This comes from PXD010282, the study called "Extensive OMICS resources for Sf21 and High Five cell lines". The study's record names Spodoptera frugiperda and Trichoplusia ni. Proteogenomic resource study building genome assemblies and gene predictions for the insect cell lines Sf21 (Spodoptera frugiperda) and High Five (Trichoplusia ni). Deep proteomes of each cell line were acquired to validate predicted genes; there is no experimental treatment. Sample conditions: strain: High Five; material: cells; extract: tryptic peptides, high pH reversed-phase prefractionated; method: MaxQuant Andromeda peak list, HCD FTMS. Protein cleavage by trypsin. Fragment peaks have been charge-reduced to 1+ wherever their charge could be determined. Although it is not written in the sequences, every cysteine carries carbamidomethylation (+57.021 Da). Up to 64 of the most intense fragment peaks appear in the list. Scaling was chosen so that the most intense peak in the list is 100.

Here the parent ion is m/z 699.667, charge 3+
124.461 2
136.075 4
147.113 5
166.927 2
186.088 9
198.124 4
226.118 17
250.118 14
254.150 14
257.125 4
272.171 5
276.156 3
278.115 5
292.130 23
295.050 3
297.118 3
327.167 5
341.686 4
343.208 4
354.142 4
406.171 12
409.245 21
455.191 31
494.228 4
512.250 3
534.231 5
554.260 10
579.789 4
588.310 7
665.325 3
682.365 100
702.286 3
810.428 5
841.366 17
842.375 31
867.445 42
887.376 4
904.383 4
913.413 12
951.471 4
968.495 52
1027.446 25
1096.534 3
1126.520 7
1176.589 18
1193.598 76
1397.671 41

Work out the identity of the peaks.
272.171: y(2) +PR, 343.208: y(3) +A, 682.365: y(6) +PNQ, 341.686: y(6)++, 810.428: y(7) +Q, 867.445: y(8) +G, 968.495: y(9) +T, 1096.534: y(10) +Q, 1193.598: y(11) +P, 278.115: b(2) +NY, 406.171: b(3) +Q, 534.231: b(4) +Q, 904.383: b(8), 665.325: y(6)-NH3, 951.471: y(9)-NH3, 1176.589: y(11)-NH3, 588.310: y(11)-H2O++, 702.286: b(6)-NH3, 887.376: b(8)-NH3, 250.118: a(2), 186.088: int(QG), 198.124: int(QP-CO), 226.118: int(QP), 257.125: int(QQ), 292.130: int(YQ), 327.167: int(PQT), 512.250: int(PQTGQ), 136.075: imm. Y

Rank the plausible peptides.
NYQQGQGQPQTGQPNQAPR (99%)

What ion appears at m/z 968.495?
The ion observed at m/z 968.495 is y(9). It represents the last 9 residues (TGQPNQAPR), charge 1+.